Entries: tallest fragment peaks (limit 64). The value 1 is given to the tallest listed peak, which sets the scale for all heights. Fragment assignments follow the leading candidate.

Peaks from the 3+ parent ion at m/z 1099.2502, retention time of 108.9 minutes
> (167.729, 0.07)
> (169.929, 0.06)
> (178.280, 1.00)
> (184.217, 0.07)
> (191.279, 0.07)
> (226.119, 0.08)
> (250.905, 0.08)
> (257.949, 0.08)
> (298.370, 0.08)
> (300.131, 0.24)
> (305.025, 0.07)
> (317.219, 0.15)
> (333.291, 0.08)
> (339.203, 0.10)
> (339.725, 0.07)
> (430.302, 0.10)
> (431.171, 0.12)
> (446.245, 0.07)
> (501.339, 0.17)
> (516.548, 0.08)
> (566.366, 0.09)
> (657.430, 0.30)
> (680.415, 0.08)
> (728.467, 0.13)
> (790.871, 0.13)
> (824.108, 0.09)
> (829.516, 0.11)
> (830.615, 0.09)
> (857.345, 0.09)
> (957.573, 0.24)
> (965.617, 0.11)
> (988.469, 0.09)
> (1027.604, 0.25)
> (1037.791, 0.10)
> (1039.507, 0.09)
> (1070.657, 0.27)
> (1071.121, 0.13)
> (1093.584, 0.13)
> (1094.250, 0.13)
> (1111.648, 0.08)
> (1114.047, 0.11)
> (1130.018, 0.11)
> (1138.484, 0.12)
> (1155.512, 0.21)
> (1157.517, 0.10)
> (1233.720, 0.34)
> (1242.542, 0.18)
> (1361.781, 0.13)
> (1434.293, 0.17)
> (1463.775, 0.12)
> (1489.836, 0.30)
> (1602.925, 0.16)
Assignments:
226.119  int(PQ)
300.131  b3
317.219  y3
339.203  int(PQI)
430.302  y4
431.171  b4
501.339  y5
657.430  y7
728.467  y8
829.516  y9
857.345  b8
957.573  y10
1027.604  y20^2+
1070.657  y11
1071.121  y21^2+
1093.584  parent-NH3^3+
1138.484  b11-NH3
1155.512  b11
1233.720  y12
1242.542  b12
1361.781  y13
1489.836  y15
1602.925  y16
Hits:
* GNQMPDDVNALSPQIIIGAQYIQTAGVALGLK 0.50
* GNQMPDDVNALSPQIIIGAQYIQTAGVALGIK 0.50
I/L variants: identical fragment masses.
Precursor neutral mass: 3294.729 Da

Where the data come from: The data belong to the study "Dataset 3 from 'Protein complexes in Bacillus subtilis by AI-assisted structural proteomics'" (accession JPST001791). Sample source (organism): Bacillus subtilis subsp. subtilis str. 168. The sample: strain: 168; material: cells, soluble proteome; treatment: in-cell crosslinking with DSSO; extract: crosslinked peptides enriched by cation exchange and size exclusion chromatography. Protein cleavage by trypsin. The mass spectrometer used for acquisition was Orbitrap Fusion Lumos.